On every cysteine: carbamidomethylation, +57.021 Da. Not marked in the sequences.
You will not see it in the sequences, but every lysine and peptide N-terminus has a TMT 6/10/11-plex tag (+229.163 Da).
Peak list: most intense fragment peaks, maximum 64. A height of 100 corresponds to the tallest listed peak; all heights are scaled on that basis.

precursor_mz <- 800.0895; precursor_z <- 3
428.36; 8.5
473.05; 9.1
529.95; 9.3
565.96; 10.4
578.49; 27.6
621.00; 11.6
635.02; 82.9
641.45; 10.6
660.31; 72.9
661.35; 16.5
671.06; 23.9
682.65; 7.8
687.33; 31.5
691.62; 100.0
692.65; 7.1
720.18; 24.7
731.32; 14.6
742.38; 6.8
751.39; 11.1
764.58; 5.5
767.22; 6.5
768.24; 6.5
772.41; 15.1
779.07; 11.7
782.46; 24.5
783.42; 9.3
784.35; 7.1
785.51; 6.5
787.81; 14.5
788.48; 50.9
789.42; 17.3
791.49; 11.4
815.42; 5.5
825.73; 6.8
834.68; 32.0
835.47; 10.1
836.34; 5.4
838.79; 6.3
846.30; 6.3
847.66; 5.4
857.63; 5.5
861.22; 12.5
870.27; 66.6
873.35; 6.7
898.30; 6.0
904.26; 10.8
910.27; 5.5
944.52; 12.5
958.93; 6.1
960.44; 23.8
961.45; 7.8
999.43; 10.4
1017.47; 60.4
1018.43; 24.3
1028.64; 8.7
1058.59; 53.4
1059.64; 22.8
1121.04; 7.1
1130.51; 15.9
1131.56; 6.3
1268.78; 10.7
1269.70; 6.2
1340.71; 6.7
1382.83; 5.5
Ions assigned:
| m/z | ion |
|---|---|
| 529.95 | b8++ |
| 565.96 | y12++ |
| 578.49 | b9++ |
| 635.02 | b10++ |
| 641.45 | b4 |
| 660.31 | y6 |
| 661.35 | y6 isotope |
| 671.06 | y14++ |
| 691.62 | b11++ |
| 720.18 | b12++ |
| 731.32 | y7 |
| 742.38 | b5 |
| 788.48 | y8 |
| 789.42 | y8 isotope |
| 834.68 | b15++ |
| 861.22 | b16-H2O++ |
| 870.27 | b16++ |
| 873.35 | b6 |
| 944.52 | b7 |
| 960.44 | y10 |
| 961.45 | y10 isotope |
| 999.43 | y11-H2O |
| 1017.47 | y11 |
| 1018.43 | y11 isotope |
| 1058.59 | b8 |
| 1059.64 | b8 isotope |
| 1130.51 | y12 |
| 1131.56 | y12 isotope |
| 1268.78 | b10 |
| 1269.70 | b10 isotope |
| 1340.71 | y14 |
Peptide call: GQILTMANPIIGN(deam)GGAPDTTAR (prob. 0.90)
PTMs: deamidation on N13
Molecular formula: C99[13C]4H173N28[15N]O34S
Precursor error: -2.4 ppm
Intensity explained: 73%
Protein match: Carbamoyl-phosphate synthase [ammonia], mitochondrial (Cps1, P07756)
Protein positions: 91-112
Observed mass: 2397.247 Da
Stretches of unproven order: G1-L4, N13-G14, P17-R22

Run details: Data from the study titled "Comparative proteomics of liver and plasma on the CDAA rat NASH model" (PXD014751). Sample from Rattus norvegicus. Enzymatic digestion was performed using trypsin. Spectra from Orbitrap Fusion Lumos, fragmentation method CID. The fragment scans are low resolution (about ±0.5 m/z).